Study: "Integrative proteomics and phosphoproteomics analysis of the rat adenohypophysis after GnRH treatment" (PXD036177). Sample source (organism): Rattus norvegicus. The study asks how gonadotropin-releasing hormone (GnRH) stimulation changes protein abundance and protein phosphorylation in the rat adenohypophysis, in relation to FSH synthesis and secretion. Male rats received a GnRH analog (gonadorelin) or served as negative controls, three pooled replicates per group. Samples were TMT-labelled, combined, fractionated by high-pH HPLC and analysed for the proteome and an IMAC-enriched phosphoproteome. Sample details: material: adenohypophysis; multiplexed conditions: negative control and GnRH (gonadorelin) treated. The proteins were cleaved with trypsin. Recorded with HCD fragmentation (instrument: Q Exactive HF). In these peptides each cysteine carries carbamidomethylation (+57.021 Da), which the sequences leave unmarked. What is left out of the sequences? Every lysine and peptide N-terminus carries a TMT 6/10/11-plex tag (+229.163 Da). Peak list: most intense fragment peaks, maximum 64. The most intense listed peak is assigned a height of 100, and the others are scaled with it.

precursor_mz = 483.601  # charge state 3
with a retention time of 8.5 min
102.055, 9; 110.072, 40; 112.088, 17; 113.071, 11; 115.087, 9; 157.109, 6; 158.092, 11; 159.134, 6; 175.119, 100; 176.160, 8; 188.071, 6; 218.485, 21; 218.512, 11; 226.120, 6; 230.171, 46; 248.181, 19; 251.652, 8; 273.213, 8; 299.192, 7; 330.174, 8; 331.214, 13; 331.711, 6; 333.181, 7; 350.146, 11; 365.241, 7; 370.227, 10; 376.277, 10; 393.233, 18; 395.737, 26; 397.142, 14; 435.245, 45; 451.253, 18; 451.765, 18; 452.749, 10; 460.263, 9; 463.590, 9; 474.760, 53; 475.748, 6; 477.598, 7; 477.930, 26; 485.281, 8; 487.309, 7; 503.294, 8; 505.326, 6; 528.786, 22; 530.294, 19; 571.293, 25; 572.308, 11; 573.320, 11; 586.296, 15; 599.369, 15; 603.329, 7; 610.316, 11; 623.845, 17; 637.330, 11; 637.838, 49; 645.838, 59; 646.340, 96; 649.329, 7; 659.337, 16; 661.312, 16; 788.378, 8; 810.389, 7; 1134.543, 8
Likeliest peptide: YHEEKER [99%]
PTMs: only the fixed ones
Theoretical neutral mass: 1447.7825 Da
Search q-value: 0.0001
Observed mass: 1447.781 Da
Order not fixed by the main ion series: none
Assigned peaks:
| m/z | ion |
|---|---|
| 102.055 | immonium E |
| 110.072 | immonium H |
| 112.088 | immonium R-NH3 |
| 157.109 | y(1)-H2O |
| 158.092 | y(1)-NH3 |
| 175.119 | y(1) |
| 230.171 | intact tag |
| 330.174 | b(3)++ |
| 331.214 | y(3)++ |
| 365.241 | a(1) |
| 393.233 | b(1) |
| 395.737 | y(4)++ |
| 451.253 | y(5)-H2O++ |
| 460.263 | y(5)++ |
| 477.598 | precursor-H2O+++ |
| 477.930 | precursor-NH3+++ |
| 528.786 | y(6)++ |
| 530.294 | b(2) |
| 573.320 | b(5)++ |
| 637.838 | b(6)++ |
| 659.337 | b(3) |
| 788.378 | b(4) |